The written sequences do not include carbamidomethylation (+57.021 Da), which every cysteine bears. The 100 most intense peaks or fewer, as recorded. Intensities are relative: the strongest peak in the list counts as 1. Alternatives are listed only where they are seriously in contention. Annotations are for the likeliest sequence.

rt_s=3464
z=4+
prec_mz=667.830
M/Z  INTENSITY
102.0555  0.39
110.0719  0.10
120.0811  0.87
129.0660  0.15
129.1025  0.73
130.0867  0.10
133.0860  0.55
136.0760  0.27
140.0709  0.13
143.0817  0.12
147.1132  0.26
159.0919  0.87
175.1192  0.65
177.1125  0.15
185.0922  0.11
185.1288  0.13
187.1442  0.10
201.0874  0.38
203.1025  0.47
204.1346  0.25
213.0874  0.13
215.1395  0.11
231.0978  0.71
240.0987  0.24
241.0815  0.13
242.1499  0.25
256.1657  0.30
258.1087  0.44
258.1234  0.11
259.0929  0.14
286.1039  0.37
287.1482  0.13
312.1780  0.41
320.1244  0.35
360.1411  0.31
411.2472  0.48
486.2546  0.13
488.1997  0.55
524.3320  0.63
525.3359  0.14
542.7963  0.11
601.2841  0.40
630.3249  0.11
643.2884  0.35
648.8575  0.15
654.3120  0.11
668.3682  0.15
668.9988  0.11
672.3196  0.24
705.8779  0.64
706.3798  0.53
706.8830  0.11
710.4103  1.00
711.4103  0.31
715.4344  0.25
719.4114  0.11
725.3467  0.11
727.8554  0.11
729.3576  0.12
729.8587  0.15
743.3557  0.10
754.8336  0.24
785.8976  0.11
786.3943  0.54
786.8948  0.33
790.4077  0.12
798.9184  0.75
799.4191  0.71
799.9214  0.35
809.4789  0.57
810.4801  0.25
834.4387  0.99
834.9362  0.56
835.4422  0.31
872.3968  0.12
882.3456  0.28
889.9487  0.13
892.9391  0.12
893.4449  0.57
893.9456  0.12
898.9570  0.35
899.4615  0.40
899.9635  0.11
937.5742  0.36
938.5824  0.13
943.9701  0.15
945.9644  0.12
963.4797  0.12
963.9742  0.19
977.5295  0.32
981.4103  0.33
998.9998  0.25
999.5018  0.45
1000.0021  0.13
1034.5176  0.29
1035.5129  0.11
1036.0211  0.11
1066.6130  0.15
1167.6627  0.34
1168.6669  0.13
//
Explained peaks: y5 at 710.4103; y13++ at 834.4387; imm W at 159.0919; y12++ at 798.9184; b2 at 231.0978; y12++ isotope at 799.4191; y1 at 175.1192; y11++ at 705.8779; y4 at 524.3320; y6 at 809.4789; y13++ isotope at 834.9362; b4 at 488.1997; y11++ isotope at 706.3798; y3 at 411.2472; a2 at 203.1025; y16++ isotope at 999.5018; EQ internal at 258.1087; y2 at 312.1780; b5 at 601.2841; y14++ isotope at 899.4615; imm E at 102.0555; AE internal at 201.0874; y7 at 937.5742; y12++ 2nd isotope at 799.9214; y14++ at 898.9570; y9 at 1167.6627; b3 at 360.1411; y5 isotope at 711.4103; y13++ 2nd isotope at 835.4422; IAA internal at 256.1657; y17++ at 1034.5176; QI internal at 242.1499; y6 isotope at 810.4801; y16++ at 998.9998; EQ-H2O internal at 240.0987; b6 at 672.3196; y15++ isotope at 963.9742; y8 at 1066.6130; y10++ at 648.8575; y4 isotope at 525.3359; EE internal at 259.0929; y7 isotope at 938.5824; y14-H2O++ at 889.9487; y9 isotope at 1168.6669; y16++ 2nd isotope at 1000.0021; EE-H2O internal at 241.0815; b2-H2O at 213.0874; IA internal at 185.1288; y15++ at 963.4797; b8 at 872.3968; AA internal at 143.0817; y12-NH3++ at 790.4077; y11++ 2nd isotope at 706.8830; b6-H2O at 654.3120; b7-H2O at 725.3467; y14++ 2nd isotope at 899.9635; AW internal at 258.1234; b7 at 743.3557; imm H at 110.0719
Sequences that fit:
1) TEEQIAAEEAWNETEKVWLVHR [confident]
Modifications: none | Chemical formula: C118H178N32O39 | Calculated mass: 2667.2929 Da | Bond coverage: 20 of 21 | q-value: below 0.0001 | Protein's organism: Homo sapiens | Residues whose order the peaks leave open: T1-E2

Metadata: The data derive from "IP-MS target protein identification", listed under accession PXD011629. The sample: material: SDS-PAGE gel band of immunoprecipitate; treatment: immunoprecipitation with monoclonal antibody; extract: antibody pull-down, in-gel digest. Digestion: trypsin. Fragmentation = HCD.